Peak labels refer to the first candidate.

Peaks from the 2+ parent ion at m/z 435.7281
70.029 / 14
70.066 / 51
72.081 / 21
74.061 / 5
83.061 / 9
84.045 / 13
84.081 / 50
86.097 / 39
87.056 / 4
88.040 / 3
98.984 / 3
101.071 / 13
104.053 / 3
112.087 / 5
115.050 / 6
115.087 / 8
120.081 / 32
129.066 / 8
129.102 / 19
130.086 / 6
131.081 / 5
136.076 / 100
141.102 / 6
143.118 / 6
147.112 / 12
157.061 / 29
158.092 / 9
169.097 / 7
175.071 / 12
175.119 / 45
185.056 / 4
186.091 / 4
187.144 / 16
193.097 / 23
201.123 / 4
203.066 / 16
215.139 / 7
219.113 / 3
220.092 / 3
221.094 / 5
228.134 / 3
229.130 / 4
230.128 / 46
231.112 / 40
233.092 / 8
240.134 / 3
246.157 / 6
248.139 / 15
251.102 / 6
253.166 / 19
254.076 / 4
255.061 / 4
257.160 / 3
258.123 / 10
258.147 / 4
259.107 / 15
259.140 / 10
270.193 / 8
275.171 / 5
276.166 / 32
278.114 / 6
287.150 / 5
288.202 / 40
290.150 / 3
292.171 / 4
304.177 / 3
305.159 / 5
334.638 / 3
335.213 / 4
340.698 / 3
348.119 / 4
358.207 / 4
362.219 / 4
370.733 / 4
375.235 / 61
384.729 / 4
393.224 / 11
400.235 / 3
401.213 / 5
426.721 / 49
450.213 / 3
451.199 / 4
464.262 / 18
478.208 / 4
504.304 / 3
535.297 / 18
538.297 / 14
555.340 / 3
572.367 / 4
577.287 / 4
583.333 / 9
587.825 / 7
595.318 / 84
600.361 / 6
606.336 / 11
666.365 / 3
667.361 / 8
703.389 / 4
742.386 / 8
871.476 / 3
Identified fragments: 175.119 -> y1 +R | 276.166 -> y2 +T | 375.235 -> y3 +V | 538.297 -> y4 +Y | 595.318 -> y5 +G | 742.386 -> y6 +F | 158.092 -> y1-17 | 259.140 -> y2-17 | 358.207 -> y3-17 | 258.123 -> b2-18 | 259.107 -> b2-17 | 478.208 -> b4-18 | 101.071 -> a1 | 248.139 -> a2 | 305.159 -> a3 | 426.721 -> precursor-18(2+) | 193.097 -> int GY-28 | 201.123 -> int VT | 221.094 -> int GY | 72.081 -> imm. V | 74.061 -> imm. T | 84.045 -> imm. Q-17 | 112.087 -> imm. R-17 | 120.081 -> imm. F | 136.076 -> imm. Y
Best hit: QFGYVTR
Assignment confidence: 0.99
Alternatives: none
Modifications: none | Formula: C40H59N11O11 | Calculated monoisotopic mass: 869.4396 Da | Precursor mass error: +2.4 ppm | Explained intensity: 44% | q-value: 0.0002 | Protein: Lysine-specific permease (LYP1, P32487) | Protein's organism: Saccharomyces cerevisiae | Measured neutral mass: 869.442 Da | Order not fixed by the main ion series: none

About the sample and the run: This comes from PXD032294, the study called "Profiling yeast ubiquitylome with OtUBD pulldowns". Sample from Saccharomyces cerevisiae. Conditions of this sample: material: whole cell lysate, affinity pulldown eluate; medium: YPD; time: mid-exponential phase. Proteins were cut into peptides with trypsin. The instrument used was Q Exactive.